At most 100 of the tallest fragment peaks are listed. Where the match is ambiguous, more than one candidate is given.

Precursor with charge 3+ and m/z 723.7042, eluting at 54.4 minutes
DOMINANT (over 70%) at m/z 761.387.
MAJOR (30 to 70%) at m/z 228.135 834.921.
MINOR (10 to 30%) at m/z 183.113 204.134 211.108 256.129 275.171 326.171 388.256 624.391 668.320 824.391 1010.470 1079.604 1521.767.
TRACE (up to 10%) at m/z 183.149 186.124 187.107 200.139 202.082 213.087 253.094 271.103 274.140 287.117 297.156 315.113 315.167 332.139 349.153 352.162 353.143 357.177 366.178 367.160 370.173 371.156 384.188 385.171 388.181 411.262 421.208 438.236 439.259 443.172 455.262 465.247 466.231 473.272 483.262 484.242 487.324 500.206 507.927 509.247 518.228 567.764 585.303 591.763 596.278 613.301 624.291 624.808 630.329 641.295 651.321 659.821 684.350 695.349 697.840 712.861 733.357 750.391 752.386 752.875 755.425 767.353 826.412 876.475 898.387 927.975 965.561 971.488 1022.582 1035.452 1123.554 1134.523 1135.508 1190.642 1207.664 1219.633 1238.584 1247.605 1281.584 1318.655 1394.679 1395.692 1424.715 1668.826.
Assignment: LNSSVFPGC(cam)QGGPLMHVIAGK
P(correct): 0.99
Close rivals: none
PTMs: carbamidomethylation on C9; Elemental formula: C95H153N27O27S2; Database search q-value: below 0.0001; Source protein: Serine hydroxymethyltransferase (glyA, Q7N216); Protein positions: 252-272; Residues the ladder does not order: L1-N2, S4-V5, P13-L14, M15-H16, G20-K21
Peak labels: 186.124 y2-18; 187.107 y2-17; 200.139 a2; 202.082 internal-NS; 204.134 y2; 211.108 b2-17; 228.135 b2; 256.129 internal-SSV-18; 274.140 internal-SSV; 275.171 y3; 297.156 b3-18; 315.113 internal-PGC(cam); 315.167 b3; 384.188 b4-18; 385.171 b4-17; 388.181 internal-NSSV; 388.256 y4; 421.208 internal-SSVF; 443.172 internal-PGC(cam)Q; 483.262 b5-18; 484.242 b5-17; 487.324 y5; 630.329 b6-18; 684.350 y13^2+; 712.861 y14^2+; 752.875 y15-17^2+; 755.425 y7; 761.387 y15^2+; 826.412 y16-17^2+; 834.921 y16^2+; 927.975 y18^2+; 965.561 y9; 971.488 y19^2+; 1022.582 y10; 1079.604 y11; 1190.642 y12-17; 1207.664 y12; 1424.715 y14; 1521.767 y15; 1668.826 y16

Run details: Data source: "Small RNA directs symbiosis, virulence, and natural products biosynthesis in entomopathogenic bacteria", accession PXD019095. This sample is of Photorhabdus laumondii origin. The peptides come from proteins digested with trypsin. MS instrument: Q Exactive.